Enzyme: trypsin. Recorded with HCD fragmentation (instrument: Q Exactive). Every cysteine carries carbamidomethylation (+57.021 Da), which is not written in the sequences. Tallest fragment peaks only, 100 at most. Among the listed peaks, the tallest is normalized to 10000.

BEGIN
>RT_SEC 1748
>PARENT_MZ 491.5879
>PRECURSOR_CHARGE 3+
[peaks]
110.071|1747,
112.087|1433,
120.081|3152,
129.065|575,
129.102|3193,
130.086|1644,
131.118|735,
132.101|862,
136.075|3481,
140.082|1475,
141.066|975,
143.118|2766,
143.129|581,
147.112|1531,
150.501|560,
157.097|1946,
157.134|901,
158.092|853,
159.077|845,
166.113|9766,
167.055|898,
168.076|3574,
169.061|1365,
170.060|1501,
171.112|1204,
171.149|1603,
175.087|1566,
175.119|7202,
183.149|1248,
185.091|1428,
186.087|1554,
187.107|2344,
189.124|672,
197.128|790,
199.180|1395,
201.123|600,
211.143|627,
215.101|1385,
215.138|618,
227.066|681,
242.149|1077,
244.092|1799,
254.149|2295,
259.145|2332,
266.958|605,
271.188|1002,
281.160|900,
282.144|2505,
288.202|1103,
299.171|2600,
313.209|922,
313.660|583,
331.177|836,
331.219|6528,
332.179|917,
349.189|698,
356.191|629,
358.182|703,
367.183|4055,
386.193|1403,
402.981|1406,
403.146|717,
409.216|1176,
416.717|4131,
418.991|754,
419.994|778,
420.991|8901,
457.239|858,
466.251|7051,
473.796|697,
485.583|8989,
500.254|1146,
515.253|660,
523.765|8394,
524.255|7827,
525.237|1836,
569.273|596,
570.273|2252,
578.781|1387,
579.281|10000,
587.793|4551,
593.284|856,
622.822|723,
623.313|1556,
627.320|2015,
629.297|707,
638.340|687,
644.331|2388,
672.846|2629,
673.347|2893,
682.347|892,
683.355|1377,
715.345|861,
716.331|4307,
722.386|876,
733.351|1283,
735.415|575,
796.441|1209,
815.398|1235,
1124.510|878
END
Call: QGLQDVVSEADRR
Assignment confidence: 99%
PTMs: none
Theoretical neutral mass: 1471.7379 Da
Precursor error: +2.7 ppm
Intensity explained: 59%
Backbone bonds with an ion: 10 of 12
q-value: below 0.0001
Measured neutral mass: 1471.742 Da
Peak labels: 579.281 y10-NH3^2, 166.113 y2^2, 485.583 precursor-H2O^3, 523.765 y9^2, 175.119 y1, 466.251 y8^2, 331.219 y2, 587.793 y10^2, 716.331 y6-NH3, 416.717 y7^2, 367.183 y6^2, 168.076 b2-H2O, 673.347 y12^2 iso1, 143.118 internal-GL-CO, 672.846 y12^2, 299.171 b3, 282.144 b3-NH3, 644.331 y11^2, 187.107 internal-VS, 259.145 y4^2, 244.092 internal-QD, 623.313 b6-H2O, 186.087 b2, 112.087 imm R-NH3, 215.101 internal-DV, 169.061 b2-NH3, 733.351 y6, 815.398 y7-NH3, 171.112 internal-GL, 409.216 b4-H2O, 500.254 y4-NH3, 242.149 internal-LQ, 313.209 y2-H2O, 281.160 b3-H2O, 1124.510 b11-H2O, 722.386 b7-H2O, 715.345 y6-H2O, 158.092 a2, 403.146 internal-SEAD, 629.297 y5-NH3, 515.253 y9-NH3^2